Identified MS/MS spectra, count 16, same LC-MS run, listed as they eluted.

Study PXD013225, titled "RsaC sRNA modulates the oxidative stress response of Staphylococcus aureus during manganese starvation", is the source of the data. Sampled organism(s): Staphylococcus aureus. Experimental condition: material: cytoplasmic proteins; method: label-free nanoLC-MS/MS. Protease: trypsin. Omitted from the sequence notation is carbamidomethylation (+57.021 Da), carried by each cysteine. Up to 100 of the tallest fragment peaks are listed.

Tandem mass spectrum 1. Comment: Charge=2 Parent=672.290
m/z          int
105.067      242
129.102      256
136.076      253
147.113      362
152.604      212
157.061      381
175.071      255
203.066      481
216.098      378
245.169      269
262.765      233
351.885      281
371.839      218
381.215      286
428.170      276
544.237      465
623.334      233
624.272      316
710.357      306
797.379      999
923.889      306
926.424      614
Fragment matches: 147.113: y1 +K, 381.215: y3 +AY, 710.357: y6 +NTN, 797.379: y7 +S, 926.424: y8 +E, 203.066: b2 +SD, 129.102: y1-H2O, 175.071: a2, 216.098: internal SQ, 136.076: imm(Y)
Best candidate: SDSQESNTNAYK - 0.99

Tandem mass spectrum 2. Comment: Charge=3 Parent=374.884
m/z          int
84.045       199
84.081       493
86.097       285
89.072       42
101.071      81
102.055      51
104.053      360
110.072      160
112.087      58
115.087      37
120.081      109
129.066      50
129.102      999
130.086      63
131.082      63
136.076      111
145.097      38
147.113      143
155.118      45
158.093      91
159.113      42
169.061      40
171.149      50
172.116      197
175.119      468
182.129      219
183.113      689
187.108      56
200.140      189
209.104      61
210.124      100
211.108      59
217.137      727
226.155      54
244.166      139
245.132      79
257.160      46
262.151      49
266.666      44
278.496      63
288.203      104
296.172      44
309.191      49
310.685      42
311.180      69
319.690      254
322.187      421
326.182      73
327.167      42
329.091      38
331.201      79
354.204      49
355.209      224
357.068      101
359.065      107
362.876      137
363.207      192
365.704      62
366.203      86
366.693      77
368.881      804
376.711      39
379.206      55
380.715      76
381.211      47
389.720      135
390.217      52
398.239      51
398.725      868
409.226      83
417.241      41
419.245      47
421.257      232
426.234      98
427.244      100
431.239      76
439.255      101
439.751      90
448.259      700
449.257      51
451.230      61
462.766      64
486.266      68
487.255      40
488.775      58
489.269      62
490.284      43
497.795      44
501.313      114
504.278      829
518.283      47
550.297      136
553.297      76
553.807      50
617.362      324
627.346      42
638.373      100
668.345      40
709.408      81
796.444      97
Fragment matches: 147.113: y1 +K, 244.166: y2 +P, 501.313: y4 +RT, 638.373: y5 +H, 319.690: y5++, 709.408: y6 +A, 355.209: y6++, 796.444: y7 +S, 398.725: y7++, 448.259: y8++ +V, 497.795: y9++ +V, 389.720: b7++, 488.775: b9++ +TP, 129.102: y1-H2O, 130.086: y1-NH3, 226.155: y2-H2O, 310.685: y5-H2O++, 311.180: y5-NH3++, 439.255: y8-H2O++, 210.124: b2-H2O, 211.108: b2-NH3, 309.191: b3-H2O, 380.715: b7-H2O++, 381.211: b7-NH3++, 431.239: b8-H2O++, 101.071: a1, 200.140: a2, 368.881: precursor-H2O+++, 84.045: imm(Q-NH3), 84.081: imm(K-NH3), 110.072: imm(H), 112.087: imm(R-NH3)
Best candidate: QVVSAHRTPK - 0.99

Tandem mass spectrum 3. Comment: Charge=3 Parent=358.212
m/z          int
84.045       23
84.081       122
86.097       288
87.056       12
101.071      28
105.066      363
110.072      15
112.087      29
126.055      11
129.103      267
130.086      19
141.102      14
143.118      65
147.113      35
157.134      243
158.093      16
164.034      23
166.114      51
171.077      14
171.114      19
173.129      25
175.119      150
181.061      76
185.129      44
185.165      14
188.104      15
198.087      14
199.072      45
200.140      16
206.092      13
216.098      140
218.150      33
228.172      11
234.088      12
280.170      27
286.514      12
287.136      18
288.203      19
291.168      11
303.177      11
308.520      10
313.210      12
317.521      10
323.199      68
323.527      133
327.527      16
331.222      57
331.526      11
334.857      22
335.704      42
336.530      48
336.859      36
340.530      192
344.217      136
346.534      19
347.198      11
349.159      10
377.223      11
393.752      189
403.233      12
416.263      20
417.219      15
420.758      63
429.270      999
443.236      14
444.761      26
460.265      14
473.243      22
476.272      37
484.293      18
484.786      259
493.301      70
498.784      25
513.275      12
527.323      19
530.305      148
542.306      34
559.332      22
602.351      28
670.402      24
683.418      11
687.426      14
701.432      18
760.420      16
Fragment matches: 175.119: y1 +R, 331.222: y2 +R, 166.114: y2++, 460.265: y3 +E, 559.332: y4 +V, 280.170: y4++, 687.426: y5 +K, 344.217: y5++, 393.752: y6++ +V, 429.270: y7++ +A, 286.514: y7+++, 493.301: y8++ +Q, 216.098: b2 +SQ, 287.136: b3 +A, 158.093: y1-NH3, 313.210: y2-H2O, 443.236: y3-NH3, 542.306: y4-NH3, 670.402: y5-NH3, 335.704: y5-NH3++, 420.758: y7-NH3++, 484.293: y8-H2O++, 484.786: y8-NH3++, 198.087: b2-H2O, 199.072: b2-NH3, 188.104: a2, 143.118: internal AV-CO, 171.114: internal AV, 228.172: internal VK, 84.045: imm(E-H2O), 84.081: imm(K-NH3), 101.071: imm(Q), 112.087: imm(R-NH3)
Best candidate: SQAVKVERR - 0.99

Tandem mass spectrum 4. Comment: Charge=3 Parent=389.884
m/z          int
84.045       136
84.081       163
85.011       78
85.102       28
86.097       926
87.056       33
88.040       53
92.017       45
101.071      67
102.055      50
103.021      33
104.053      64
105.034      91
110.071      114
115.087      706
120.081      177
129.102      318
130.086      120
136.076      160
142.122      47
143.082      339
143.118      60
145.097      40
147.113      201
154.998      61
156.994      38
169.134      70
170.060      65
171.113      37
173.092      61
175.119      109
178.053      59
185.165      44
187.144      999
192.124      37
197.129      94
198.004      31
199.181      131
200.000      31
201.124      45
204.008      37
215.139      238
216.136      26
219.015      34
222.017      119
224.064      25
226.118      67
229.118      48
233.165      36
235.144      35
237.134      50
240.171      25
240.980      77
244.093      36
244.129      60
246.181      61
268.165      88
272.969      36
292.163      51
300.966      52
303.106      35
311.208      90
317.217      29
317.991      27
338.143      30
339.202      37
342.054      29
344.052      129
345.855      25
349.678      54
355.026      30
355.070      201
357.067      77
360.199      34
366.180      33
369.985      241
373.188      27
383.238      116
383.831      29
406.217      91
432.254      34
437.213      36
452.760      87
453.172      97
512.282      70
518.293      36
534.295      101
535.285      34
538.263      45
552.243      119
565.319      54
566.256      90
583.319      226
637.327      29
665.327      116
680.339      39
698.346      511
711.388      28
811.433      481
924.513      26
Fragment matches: 147.113: y1 +K, 246.181: y2 +V, 383.238: y3 +H, 192.124: y3++, 512.282: y4 +E, 583.319: y5 +A, 292.163: y5++, 698.346: y6 +D, 349.678: y6++, 811.433: y7 +I, 406.217: y7++, 924.513: y8 +I, 143.082: b2 +AA, 244.129: b3 +T, 129.102: y1-H2O, 130.086: y1-NH3, 680.339: y6-H2O, 226.118: b3-H2O, 339.202: b4-H2O, 115.087: a2, 216.136: a3, 145.097: internal AT-CO, 173.092: internal AT, 187.144: internal TI-CO, 197.129: internal TI-H2O, 201.124: internal ID-CO, 215.139: internal TI, 229.118: internal ID, 237.134: internal HV, 338.143: internal AEH, 437.213: internal AEHV, 453.172: internal DAEH, 84.045: imm(E-H2O), 84.081: imm(K-NH3), 86.097: imm(L/I), 88.040: imm(D), 102.055: imm(E), 110.071: imm(H)
Best candidate: AATIIDAEHVK - 0.99

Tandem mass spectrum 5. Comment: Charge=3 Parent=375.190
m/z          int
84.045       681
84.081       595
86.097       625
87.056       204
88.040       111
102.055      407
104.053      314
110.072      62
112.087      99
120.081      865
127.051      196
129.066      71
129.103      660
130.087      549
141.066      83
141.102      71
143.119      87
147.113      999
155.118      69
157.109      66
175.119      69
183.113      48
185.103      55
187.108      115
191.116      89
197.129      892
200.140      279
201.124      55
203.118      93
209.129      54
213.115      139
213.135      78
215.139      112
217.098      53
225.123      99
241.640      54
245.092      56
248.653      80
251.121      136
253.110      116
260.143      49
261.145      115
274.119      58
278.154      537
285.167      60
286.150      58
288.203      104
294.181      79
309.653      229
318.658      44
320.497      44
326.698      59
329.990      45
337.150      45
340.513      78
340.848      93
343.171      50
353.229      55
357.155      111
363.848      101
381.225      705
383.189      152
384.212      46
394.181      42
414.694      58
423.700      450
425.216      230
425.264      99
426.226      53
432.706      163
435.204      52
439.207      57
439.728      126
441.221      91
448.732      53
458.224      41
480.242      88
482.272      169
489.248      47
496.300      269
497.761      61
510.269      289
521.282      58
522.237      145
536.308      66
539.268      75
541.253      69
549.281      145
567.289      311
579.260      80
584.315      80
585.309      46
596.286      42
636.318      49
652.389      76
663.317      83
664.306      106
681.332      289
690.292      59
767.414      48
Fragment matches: 147.113: y1 +K, 278.154: y2 +M, 213.115: y3++ +F, 539.268: y4 +N, 596.286: y5 +G, 441.221: y7++ +RE, 497.761: y8++ +L, 129.103: y1-H2O, 130.087: y1-NH3, 260.143: y2-H2O, 522.237: y4-NH3, 579.260: y5-NH3, 432.706: y7-NH3++, 489.248: y8-NH3++, 225.123: b2-H2O, 381.225: b3-H2O, 191.116: b3-H2O++, 510.269: b4-H2O, 567.289: b5-H2O, 681.332: b6-H2O, 102.055: a1, 215.139: a2, 286.150: internal RE, 343.171: internal REG, 84.045: imm(E-H2O), 84.081: imm(K-NH3), 86.097: imm(L/I), 87.056: imm(N), 104.053: imm(M), 112.087: imm(R-NH3), 120.081: imm(F)
Best candidate: ELREGNFMK - 0.99

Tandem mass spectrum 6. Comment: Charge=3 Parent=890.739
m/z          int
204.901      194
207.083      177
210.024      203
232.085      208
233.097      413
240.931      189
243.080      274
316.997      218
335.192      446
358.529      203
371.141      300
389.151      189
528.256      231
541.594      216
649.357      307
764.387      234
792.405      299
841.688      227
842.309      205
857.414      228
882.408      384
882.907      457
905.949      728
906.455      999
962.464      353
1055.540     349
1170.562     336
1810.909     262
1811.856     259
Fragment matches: 335.192: y3 +STK, 649.357: y6 +TNV, 764.387: y7 +D, 1055.540: y9 +YK, 1170.562: y10 +D, 857.414: y15++, 1810.909: y16 +P, 905.949: y16++, 389.151: b3 +EMQ, 243.080: b2-H2O, 371.141: b3-H2O, 842.309: b7-H2O, 233.097: a2, 906.455: y16++ isotope
Best candidate: EMQNNNEPMIDAIDYKDTNVSTK - 0.90

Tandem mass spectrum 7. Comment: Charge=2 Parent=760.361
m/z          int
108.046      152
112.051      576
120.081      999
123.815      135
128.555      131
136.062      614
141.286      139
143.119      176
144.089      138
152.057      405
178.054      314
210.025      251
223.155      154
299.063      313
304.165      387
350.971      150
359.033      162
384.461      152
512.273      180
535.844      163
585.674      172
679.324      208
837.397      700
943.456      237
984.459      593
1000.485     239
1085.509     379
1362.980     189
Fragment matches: 679.324: y6, 837.397: y8 +GT, 984.459: y9 +F, 1085.509: y10 +T, 304.165: b3 +VGF, 120.081: imm(F)
Best candidate: VGFMTFGTSDQTTK - 0.90

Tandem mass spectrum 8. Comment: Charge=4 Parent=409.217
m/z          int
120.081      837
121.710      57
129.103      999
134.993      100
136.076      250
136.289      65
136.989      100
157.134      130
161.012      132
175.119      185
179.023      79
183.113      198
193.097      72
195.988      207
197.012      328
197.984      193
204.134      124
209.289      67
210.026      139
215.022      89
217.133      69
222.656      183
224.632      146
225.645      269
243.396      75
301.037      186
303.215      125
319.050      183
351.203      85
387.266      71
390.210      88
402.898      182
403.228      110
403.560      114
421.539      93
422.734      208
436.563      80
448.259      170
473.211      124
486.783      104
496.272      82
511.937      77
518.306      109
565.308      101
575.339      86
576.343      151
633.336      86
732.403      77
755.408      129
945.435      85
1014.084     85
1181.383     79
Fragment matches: 204.134: y2 +GK, 351.203: y3 +F, 448.259: y4 +P, 224.632: y4++, 576.343: y5 +K, 945.435: b8, 473.211: b8++, 129.103: y1-H2O, 120.081: imm(F), 136.076: imm(Y)
Best candidate: TSNRHDYALKPFGK - 0.90

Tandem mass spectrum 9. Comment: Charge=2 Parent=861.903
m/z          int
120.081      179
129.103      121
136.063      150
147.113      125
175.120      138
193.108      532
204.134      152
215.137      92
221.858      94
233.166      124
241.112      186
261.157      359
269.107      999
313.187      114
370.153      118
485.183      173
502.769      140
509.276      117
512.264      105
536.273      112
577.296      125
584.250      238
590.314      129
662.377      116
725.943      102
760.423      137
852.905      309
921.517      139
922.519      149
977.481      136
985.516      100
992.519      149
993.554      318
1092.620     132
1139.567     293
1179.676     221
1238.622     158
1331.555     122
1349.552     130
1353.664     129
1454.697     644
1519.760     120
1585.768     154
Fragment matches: 147.113: y1 +K, 204.134: y2 +G, 261.157: y3 +G, 590.314: y6 +SEL, 1139.567: y11, 1238.622: y12 +V, 1353.664: y13 +D, 1454.697: y14 +T, 269.107: b2 +HM, 370.153: b3 +T, 485.183: b4 +D, 584.250: b5 +V, 1349.552: b12, 129.103: y1-H2O, 1331.555: b12-H2O, 241.112: a2, 852.905: precursor-H2O++, 120.081: imm(F)
Best candidate: HMTDVFETTASELGGK - 0.99

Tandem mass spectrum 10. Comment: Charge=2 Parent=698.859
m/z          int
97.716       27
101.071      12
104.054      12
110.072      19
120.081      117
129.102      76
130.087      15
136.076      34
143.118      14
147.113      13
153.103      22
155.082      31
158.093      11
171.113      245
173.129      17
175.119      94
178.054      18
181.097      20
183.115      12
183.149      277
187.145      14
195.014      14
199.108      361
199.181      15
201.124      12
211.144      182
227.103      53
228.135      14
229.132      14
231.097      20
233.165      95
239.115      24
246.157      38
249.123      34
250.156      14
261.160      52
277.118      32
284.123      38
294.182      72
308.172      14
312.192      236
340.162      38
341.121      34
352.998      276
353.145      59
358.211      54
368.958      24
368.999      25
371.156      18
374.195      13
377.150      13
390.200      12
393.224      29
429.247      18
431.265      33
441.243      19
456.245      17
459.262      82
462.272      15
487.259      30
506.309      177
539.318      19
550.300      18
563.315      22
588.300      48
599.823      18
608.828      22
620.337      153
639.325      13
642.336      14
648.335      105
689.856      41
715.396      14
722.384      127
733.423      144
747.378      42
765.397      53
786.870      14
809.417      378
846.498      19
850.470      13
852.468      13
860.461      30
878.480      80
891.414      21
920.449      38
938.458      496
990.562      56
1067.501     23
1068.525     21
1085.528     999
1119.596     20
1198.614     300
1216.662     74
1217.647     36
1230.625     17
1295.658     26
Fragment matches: 175.119: y1 +R, 246.157: y2 +A, 393.224: y3 +F, 506.309: y4 +L, 722.384: y6 +TD, 809.417: y7 +S, 938.458: y8 +E, 1085.528: y9 +F, 1198.614: y10 +I, 1295.658: y11 +P, 648.335: y11++, 199.108: b2 +TP, 312.192: b3 +I, 459.262: b4 +F, 588.300: b5 +E, 891.414: b8 +STD, 158.093: y1-NH3, 229.132: y2-NH3, 920.449: y8-H2O, 639.325: y11-H2O++, 181.097: b2-H2O, 294.182: b3-H2O, 171.113: a2, 431.265: a4, 689.856: precursor-H2O++, 183.149: internal PI-CO, 211.144: internal PI, 233.165: internal IF-CO, 249.123: internal FE-CO, 261.160: internal IF, 277.118: internal FE, 358.211: internal PIF, 390.200: internal IFE, 487.259: internal PIFE, 120.081: imm(F)
Best candidate: TPIFESTDLFAR - 0.99
Another precursor seems to contribute: THTPLSQLPEGSIIGTSSLR (3+), giving 239.115: b2, 340.162: b3, 550.300: b5, 563.315: y5, 620.337: y6, 733.423: y7, 878.480: b8, 990.562: y10, 1119.596: y11, 1216.662: y12

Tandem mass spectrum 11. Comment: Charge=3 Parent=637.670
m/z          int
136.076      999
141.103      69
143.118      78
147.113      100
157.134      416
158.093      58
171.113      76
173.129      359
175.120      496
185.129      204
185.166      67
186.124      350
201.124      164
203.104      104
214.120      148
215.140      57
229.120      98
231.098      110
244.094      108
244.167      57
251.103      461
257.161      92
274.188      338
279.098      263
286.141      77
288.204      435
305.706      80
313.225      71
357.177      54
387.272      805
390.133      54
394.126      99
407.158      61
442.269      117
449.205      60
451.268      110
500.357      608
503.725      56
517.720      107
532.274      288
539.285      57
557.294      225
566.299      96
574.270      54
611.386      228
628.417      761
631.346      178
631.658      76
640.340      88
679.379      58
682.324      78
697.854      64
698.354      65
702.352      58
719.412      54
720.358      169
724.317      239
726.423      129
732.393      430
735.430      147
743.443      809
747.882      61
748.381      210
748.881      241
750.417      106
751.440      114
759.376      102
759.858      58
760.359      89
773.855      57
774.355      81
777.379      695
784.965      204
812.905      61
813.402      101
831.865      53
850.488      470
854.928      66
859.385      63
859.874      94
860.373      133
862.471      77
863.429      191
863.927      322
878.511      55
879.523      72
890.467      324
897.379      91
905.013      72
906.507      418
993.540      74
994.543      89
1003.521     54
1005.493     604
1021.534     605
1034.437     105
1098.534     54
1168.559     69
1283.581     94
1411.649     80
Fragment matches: 175.120: y1 +R, 274.188: y2 +V, 387.272: y3 +I, 500.357: y4 +I, 628.417: y5 +Q, 743.443: y6 +D, 906.507: y7 +Y, 1021.534: y8 +D, 313.225: b3 +KAL, 442.269: b4 +E, 557.294: b5 +D, 720.358: b6 +Y, 777.379: b7 +G, 890.467: b8 +I, 1005.493: b9 +D, 1168.559: b10 +Y, 1283.581: b11 +D, 1411.649: b12 +Q, 158.093: y1-NH3, 257.161: y2-NH3, 611.386: y5-NH3, 726.423: y6-NH3, 1003.521: y8-H2O, 539.285: b5-H2O, 702.352: b6-H2O, 759.376: b7-H2O, 760.359: b7-NH3, 862.471: a8, 143.118: internal GI-CO, 171.113: internal GI, 201.124: internal ID-CO, 229.120: internal ID, 244.094: internal DQ, 251.103: internal DY-CO, 279.098: internal DY, 286.141: internal GID, 357.177: internal DQI, 394.126: internal DYD, 407.158: internal YDQ, 449.205: internal DYGI, 136.076: imm(Y)
Best candidate: KALEDYGIDYDQIIVR - 0.99
Another precursor seems to contribute: ALTETDGDIDKAIDYLR (3+), giving 185.129: b2, 288.204: y2, 451.268: y3, 566.299: y4, 679.379: y5, 750.417: y6, 878.511: y7, 993.540: y8

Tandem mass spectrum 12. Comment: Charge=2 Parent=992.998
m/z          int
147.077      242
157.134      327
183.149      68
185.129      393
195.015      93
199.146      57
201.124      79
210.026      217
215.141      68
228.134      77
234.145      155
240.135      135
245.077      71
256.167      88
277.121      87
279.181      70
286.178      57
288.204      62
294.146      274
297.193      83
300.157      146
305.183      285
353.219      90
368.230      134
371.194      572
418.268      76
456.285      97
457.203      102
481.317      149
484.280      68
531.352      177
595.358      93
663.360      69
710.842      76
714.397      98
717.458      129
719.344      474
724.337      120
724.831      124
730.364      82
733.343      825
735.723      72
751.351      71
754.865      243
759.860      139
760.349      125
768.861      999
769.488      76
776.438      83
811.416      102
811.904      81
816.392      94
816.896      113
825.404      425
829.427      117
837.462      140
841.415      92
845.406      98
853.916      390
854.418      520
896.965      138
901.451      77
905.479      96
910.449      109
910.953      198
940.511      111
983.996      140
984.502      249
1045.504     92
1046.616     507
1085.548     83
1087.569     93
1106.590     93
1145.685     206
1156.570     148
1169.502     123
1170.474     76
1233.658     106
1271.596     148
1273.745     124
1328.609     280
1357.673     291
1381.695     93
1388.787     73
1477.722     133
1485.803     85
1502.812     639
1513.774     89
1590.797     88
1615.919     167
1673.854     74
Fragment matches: 714.397: y7, 829.427: y8 +D, 1045.504: y10 +TD, 297.193: b3 +KPA, 368.230: b4 +A, 481.317: b5 +L, 595.358: b6 +N, 1156.570: b11, 1271.596: b12 +D, 1328.609: b13 +G, 733.343: b14++ +H, 768.861: b15++ +A, 825.404: b16++ +I, 853.916: b17++ +G, 910.449: b18++ +L, 811.416: y8-H2O, 279.181: b3-H2O, 724.337: b14-H2O++, 724.831: b14-NH3++, 759.860: b15-H2O++, 760.349: b15-NH3++, 816.392: b16-H2O++, 816.896: b16-NH3++, 845.406: b17-NH3++, 901.451: b18-H2O++, 983.996: precursor-H2O++, 240.135: internal PAA, 353.219: internal PAAL, 854.418: b17++ isotope, 910.953: b18++ isotope, 984.502: precursor-H2O++ isotope
Best candidate: KPAALNMDVTDDGHAIGLF - 0.99
Another precursor seems to contribute: AIADINNQVSELSVLIASK (2+), giving 185.129: b2, 234.145: y2, 256.167: b3, 305.183: y3, 371.194: b4, 418.268: y4, 484.280: b5, 531.352: y5, 1046.616: y10, 1145.685: y11, 1273.745: y12

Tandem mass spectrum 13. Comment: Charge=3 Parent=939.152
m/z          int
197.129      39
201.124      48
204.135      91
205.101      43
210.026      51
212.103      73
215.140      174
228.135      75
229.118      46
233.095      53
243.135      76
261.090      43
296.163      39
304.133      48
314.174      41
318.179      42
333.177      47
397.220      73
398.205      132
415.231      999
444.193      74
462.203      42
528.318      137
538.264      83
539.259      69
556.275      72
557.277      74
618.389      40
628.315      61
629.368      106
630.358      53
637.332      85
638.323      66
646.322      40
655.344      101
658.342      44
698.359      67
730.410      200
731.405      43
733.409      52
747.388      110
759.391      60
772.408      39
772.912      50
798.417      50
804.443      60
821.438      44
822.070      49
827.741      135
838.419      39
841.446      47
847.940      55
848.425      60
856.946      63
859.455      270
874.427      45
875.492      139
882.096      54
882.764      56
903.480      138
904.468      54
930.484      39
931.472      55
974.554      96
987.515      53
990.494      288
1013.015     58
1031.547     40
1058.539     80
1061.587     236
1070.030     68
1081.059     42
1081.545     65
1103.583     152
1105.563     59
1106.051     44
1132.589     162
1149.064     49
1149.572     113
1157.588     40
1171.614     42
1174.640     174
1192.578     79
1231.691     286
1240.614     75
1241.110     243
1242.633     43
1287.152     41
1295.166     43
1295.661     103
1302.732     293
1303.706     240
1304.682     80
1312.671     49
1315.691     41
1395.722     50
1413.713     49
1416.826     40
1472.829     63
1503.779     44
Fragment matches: 204.135: y2 +GK, 318.179: y3 +N, 415.231: y4 +P, 528.318: y5 +L, 629.368: y6 +T, 730.410: y7 +T, 859.455: y8 +E, 990.494: y9 +M, 1103.583: y10 +L, 1503.779: y14, 1081.059: y20++, 1287.152: y24++, 243.135: b2 +EI, 314.174: b3 +A, 556.275: b5 +NQ, 655.344: b6 +V, 1312.671: b12, 856.946: b16++, 397.220: y4-H2O, 398.205: y4-NH3, 841.446: y8-H2O, 1157.588: y11-NH3, 1242.633: y23-H2O++, 296.163: b3-H2O, 538.264: b5-H2O, 637.332: b6-H2O, 638.323: b6-NH3, 1295.661: b12-NH3, 1395.722: b13-H2O, 698.359: b13-H2O++, 847.940: b16-H2O++, 848.425: b16-NH3++, 215.140: a2, 201.124: internal TV, 212.103: internal PN, 228.135: internal QV, 229.118: internal LD, 233.095: internal ME-CO, 261.090: internal ME
Best candidate: EIANQVLDTKAETVEALMETTLPNGK - 0.99

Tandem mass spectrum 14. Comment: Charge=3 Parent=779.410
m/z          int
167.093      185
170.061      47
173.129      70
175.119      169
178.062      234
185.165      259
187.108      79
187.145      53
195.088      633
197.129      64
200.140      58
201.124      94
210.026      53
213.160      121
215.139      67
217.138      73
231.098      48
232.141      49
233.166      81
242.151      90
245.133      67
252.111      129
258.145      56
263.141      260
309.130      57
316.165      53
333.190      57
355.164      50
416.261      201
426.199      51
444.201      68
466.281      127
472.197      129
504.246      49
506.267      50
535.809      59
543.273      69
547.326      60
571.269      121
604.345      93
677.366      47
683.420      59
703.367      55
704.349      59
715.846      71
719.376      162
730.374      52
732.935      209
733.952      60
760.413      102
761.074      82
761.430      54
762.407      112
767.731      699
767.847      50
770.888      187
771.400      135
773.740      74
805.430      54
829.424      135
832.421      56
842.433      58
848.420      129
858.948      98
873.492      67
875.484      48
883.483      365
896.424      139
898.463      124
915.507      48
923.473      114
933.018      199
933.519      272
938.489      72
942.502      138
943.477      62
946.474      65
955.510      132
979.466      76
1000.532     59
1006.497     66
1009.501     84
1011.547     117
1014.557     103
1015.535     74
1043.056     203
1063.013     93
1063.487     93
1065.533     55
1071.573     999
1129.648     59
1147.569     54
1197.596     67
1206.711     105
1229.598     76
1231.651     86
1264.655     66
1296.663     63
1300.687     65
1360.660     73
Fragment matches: 175.119: y1 +R, 416.261: y3 +LQ, 732.935: y12++, 883.483: y15++ +GED, 933.018: y16++ +V, 1014.557: y17++ +Y, 1043.056: y18++ +G, 1071.573: y19++ +G, 195.088: b2 +GH, 252.111: b3 +G, 309.130: b4 +G, 472.197: b5 +Y, 571.269: b6 +V, 1206.711: y10-NH3, 167.093: a2, 444.201: a5, 543.273: a6, 773.740: precursor-NH3+++, 933.519: y16++ isotope
Best candidate: GHGGYVGEDQIPRLNVLDLQR - 0.90
Another precursor seems to contribute: KLEEINDIFEEMENGTITGR (3+), giving 232.141: y2, 333.190: y3, 604.345: y6, 842.433: b7, 955.510: b8, 1360.660: b11

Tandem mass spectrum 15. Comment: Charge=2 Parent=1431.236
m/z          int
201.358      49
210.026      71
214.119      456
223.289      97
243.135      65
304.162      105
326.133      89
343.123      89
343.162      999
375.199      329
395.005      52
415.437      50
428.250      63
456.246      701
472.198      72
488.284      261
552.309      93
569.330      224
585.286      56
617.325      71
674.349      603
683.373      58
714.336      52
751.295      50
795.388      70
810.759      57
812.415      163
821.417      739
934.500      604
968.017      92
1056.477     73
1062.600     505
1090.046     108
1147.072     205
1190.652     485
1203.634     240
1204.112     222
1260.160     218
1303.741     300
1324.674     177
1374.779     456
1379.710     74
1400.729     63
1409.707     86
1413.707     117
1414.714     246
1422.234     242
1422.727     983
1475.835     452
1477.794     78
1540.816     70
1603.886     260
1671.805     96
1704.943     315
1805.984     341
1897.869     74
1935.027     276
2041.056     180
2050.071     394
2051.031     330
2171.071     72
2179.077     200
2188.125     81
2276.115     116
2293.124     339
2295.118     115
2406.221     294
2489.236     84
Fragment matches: 304.162: y2 +ER, 375.199: y3 +A, 488.284: y4 +I, 617.325: y5 +E, 674.349: y6 +G, 821.417: y7 +F, 934.500: y8 +L, 1062.600: y9 +K, 1190.652: y10 +Q, 1303.741: y11 +L, 1374.779: y12 +A, 1475.835: y13 +T, 1603.886: y14 +Q, 1704.943: y15 +T, 1805.984: y16 +T, 1935.027: y17 +E, 968.017: y17++, 2050.071: y18 +D, 2179.077: y19 +E, 1090.046: y19++, 2293.124: y20 +N, 1147.072: y20++, 2406.221: y21 +L, 1260.160: y22++ +I, 1324.674: y23++ +E, 214.119: b2 +NV, 343.162: b3 +E, 456.246: b4 +I, 569.330: b5 +L, 683.373: b6 +N, 812.415: b7 +E, 1056.477: b9 +DE, 1671.805: b15, 2041.056: b18 +QKL, 2188.125: b19 +F, 2276.115: y20-NH3, 326.133: b3-NH3, 552.309: b5-NH3, 795.388: b7-NH3, 2171.071: b19-NH3, 428.250: a4, 1422.234: precursor-H2O++, 1422.727: precursor-NH3++, 243.135: internal EI
Best candidate: NVEILNEDETTQTALQKLFGEIAER - 0.99

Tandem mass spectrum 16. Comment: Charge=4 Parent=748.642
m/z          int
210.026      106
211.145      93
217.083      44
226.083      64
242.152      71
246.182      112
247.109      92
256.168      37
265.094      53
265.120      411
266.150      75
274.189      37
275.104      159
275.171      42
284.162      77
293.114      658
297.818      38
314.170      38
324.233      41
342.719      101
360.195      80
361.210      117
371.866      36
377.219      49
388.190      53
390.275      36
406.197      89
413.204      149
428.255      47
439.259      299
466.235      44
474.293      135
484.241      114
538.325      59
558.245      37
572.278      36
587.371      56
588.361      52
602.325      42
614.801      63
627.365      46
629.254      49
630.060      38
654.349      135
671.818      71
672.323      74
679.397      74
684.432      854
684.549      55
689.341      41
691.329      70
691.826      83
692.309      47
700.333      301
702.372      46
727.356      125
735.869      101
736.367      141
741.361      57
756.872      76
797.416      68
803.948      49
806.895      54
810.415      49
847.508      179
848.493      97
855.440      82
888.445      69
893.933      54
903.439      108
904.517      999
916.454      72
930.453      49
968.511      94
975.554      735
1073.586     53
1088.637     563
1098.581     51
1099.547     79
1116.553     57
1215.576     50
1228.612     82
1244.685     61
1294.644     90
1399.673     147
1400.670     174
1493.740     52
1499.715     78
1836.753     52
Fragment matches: 246.182: y2 +VK, 361.210: y3 +D, 474.293: y4 +I, 684.432: y6 +PL, 342.719: y6++, 904.517: y8 +GY, 975.554: y9 +A, 1088.637: y10 +L, 293.114: b2 +EY, 406.197: b3 +I, 275.104: b2-H2O, 388.190: b3-H2O, 572.278: b5-H2O, 265.120: a2, 211.145: internal IP, 242.152: internal AGL, 266.150: internal PSV-H2O, 284.162: internal PSV, 413.204: internal PSVE, 428.255: internal LKDA, 439.259: internal PLID, 484.241: internal PSVEA, 538.325: internal PLIDV
Best candidate: EYIPSVEAGLKDAMENGVLAGYPLIDVK - 0.90